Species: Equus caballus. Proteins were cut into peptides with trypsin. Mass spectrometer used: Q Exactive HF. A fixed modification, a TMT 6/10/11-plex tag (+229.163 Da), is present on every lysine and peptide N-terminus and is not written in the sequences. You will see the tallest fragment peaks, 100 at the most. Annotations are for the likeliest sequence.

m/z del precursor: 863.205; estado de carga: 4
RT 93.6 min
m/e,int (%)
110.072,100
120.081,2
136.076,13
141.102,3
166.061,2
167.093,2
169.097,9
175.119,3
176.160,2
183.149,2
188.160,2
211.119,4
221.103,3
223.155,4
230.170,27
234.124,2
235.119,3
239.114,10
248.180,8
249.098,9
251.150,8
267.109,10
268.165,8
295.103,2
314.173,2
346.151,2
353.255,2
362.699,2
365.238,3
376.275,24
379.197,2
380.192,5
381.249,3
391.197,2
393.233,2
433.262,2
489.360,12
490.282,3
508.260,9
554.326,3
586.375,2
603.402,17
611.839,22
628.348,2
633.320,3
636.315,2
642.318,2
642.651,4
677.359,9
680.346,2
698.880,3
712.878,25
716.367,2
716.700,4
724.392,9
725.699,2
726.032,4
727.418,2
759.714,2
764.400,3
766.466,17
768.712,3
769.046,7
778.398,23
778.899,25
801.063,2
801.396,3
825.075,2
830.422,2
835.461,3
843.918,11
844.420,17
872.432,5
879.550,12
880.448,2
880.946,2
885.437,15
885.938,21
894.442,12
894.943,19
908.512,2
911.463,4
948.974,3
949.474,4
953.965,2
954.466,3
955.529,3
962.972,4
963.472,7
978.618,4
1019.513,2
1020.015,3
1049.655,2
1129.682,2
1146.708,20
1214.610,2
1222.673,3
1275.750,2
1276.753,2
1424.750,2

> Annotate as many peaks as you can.
376.275 -> y1 +K, 489.360 -> y2 +L, 603.402 -> y3 +N, 766.466 -> y4 +Y, 879.550 -> y5 +L, 1049.655 -> y7 +AV, 1146.708 -> y8 +P, 1275.750 -> y9 +E, 393.233 -> b1 +Y, 508.260 -> b2 +D, 433.262 -> b3++ +K, 554.326 -> b5++ +IE, 1222.673 -> b6 +D, 611.839 -> b6++, 677.359 -> b7++ +M, 1424.750 -> b8 +A, 712.878 -> b8++, 778.398 -> b9++ +M, 843.918 -> b10++ +M, 894.442 -> b11++ +T, 962.972 -> b12++ +H, 642.318 -> b12+++, 1019.513 -> b13++ +L, 725.699 -> b14+++ +H, 768.712 -> b15+++ +E, 801.063 -> b16+++ +P, 586.375 -> y3-NH3, 1129.682 -> y8-NH3, 885.437 -> b11-H2O++, 953.965 -> b12-H2O++, 954.466 -> b12-NH3++, 365.238 -> a1, 141.102 -> int. PA-CO, 169.097 -> int. PA, 211.119 -> int. TH-CO, 221.103 -> int. TH-H2O, 223.155 -> int. HL-CO, 239.114 -> int. TH, 249.098 -> int. HE-H2O, 251.150 -> int. HL, 267.109 -> int. HE, 268.165 -> int. PAV, 380.192 -> int. LHE, 381.249 -> int. PAVL, 391.197 -> int. LYN, 110.072 -> imm(H), 136.076 -> imm(Y), 230.170 -> whole tag, 642.651 -> b12+++ M+1, 726.032 -> b14+++ M+1, 769.046 -> b15+++ M+1, 778.899 -> b9++ M+1, 801.396 -> b16+++ M+1, 844.420 -> b10++ M+1, 885.938 -> b11-H2O++ M+1, 894.943 -> b11++ M+1, 963.472 -> b12++ M+1, 1020.015 -> b13++ M+1, 1276.753 -> y9 M+1

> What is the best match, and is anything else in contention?
YDKIEDMAMMTHLHEPAVLYNLK 99%

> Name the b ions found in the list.
b1, b2, b3, b5, b6, b7, b8, b9, b10, b11, b12, b13, b14, b15 and b16.

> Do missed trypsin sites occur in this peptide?
1: after K3.

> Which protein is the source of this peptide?
Myosin-2 (MYH2, Q8MJV1), residues 85 to 107 (shared; other genes: 1).

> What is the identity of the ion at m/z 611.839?
The peak at m/z 611.839 comes from b6++, that is, the first 6 residues (YDKIED), charge 2+.